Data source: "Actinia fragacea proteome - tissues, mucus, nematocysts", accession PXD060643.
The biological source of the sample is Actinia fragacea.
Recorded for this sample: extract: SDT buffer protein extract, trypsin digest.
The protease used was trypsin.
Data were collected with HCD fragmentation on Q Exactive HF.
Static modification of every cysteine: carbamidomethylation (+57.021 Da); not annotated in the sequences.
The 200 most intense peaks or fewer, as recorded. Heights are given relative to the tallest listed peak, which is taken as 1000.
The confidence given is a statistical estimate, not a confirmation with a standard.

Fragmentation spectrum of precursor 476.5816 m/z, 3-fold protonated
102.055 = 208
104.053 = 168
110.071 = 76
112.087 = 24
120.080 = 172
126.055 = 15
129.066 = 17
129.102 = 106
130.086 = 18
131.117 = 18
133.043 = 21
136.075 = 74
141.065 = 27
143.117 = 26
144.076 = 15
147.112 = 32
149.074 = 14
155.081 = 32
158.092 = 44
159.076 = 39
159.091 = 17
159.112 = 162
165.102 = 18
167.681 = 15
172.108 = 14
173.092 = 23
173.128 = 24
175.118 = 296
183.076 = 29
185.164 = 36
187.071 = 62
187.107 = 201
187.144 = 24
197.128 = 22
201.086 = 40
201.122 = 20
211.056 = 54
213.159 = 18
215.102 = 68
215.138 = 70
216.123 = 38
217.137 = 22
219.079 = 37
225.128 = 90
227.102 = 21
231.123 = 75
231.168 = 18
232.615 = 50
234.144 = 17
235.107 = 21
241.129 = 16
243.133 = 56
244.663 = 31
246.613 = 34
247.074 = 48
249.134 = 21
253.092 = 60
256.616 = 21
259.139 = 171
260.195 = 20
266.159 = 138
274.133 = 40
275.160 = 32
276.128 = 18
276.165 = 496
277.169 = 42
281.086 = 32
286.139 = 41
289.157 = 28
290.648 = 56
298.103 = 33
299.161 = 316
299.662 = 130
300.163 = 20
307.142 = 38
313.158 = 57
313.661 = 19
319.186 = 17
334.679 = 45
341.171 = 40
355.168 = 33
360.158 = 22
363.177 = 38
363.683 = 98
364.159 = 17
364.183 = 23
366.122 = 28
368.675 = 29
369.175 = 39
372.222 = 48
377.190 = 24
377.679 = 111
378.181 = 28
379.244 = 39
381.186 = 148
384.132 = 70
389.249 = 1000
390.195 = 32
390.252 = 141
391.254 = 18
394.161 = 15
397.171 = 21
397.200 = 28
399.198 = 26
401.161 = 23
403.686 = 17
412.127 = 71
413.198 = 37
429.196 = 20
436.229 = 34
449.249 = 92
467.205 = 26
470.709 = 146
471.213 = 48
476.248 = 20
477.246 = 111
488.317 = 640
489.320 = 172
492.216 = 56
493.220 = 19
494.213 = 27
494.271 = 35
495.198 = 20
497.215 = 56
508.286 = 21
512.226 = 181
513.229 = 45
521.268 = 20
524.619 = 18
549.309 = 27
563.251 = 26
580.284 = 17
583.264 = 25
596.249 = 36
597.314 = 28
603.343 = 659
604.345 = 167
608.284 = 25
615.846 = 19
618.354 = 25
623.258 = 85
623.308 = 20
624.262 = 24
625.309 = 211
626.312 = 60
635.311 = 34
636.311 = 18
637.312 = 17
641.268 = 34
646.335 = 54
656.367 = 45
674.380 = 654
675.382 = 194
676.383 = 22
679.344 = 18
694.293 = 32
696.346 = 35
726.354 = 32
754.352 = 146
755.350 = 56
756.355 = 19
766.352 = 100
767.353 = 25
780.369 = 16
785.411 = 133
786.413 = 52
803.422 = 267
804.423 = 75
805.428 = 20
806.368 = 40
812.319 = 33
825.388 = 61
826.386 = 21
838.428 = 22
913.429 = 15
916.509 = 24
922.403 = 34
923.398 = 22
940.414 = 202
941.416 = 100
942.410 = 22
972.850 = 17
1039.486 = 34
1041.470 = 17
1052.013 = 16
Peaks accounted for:
* 175.118 = y1 +R
* 276.165 = y2 +T
* 389.249 = y3 +I
* 488.317 = y4 +V
* 244.663 = y4++
* 603.343 = y5 +D
* 674.380 = y6 +A
* 803.422 = y7 +E
* 916.509 = y8 +L
* 266.159 = b2 +KH
* 381.186 = b3 +D
* 512.226 = b4 +M
* 256.616 = b4++
* 625.309 = b5 +L
* 313.158 = b5++
* 754.352 = b6 +E
* 377.679 = b6++
* 825.388 = b7 +A
* 413.198 = b7++
* 940.414 = b8 +D
* 470.709 = b8++
* 1039.486 = b9 +V
* 158.092 = y1-NH3
* 259.139 = y2-NH3
* 372.222 = y3-NH3
* 656.367 = y6-H2O
* 785.411 = y7-H2O
* 249.134 = b2-NH3
* 363.177 = b3-H2O
* 364.159 = b3-NH3
* 494.213 = b4-H2O
* 495.198 = b4-NH3
* 608.284 = b5-NH3
* 368.675 = b6-H2O++
* 922.403 = b8-H2O
* 597.314 = a5
* 726.354 = a6
* 159.076 = AD-CO internal
* 173.092 = EA-CO internal
* 183.076 = EA-H2O internal
* 185.164 = VI-CO internal
* 187.071 = AD internal
* 187.107 = DV-CO internal
* 187.144 = IT-CO internal
* 197.128 = IT-H2O internal
* 201.086 = EA internal
* 213.159 = VI internal
* 215.102 = DV internal
* 215.138 = IT internal
* 219.079 = DM-CO internal
* 243.133 = LE internal
* 247.074 = DM internal
* 253.092 = HD internal
* 286.139 = ADV internal
* 360.158 = DML internal
* 384.132 = HDM internal
* 429.196 = LEAD internal
* 497.215 = HDML internal
* 102.055 = E immonium
* 104.053 = M immonium
* 110.071 = H immonium
* 112.087 = R-NH3 immonium
* 277.169 = y2 M+1
* 313.661 = b5++ M+1
* 378.181 = b6++ M+1
* 390.252 = y3 M+1
* 391.254 = y3 M+2
* 471.213 = b8++ M+1
* 489.320 = y4 M+1
* 513.229 = b4 M+1
* 604.345 = y5 M+1
* 626.312 = b5 M+1
* 675.382 = y6 M+1
* 676.383 = y6 M+2
* 755.350 = b6 M+1
* 756.355 = b6 M+2
* 786.413 = y7-H2O M+1
* 804.423 = y7 M+1
* 805.428 = y7 M+2
* 826.386 = b7 M+1
* 923.398 = b8-H2O M+1
* 941.416 = b8 M+1
Best hit: KHDMLEADVITR [secure, 99%]
Elemental formula: C60H102N18O20S
Monoisotopic mass: 1426.7238 Da
Intensity explained: 69%
Cleavages seen: 10 of 11
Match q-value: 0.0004
Source protein: Spectrin alpha chain, non-erythrocytic 1-like (LOC116308157, A0A6P8J9G7)
Protein positions: 722-733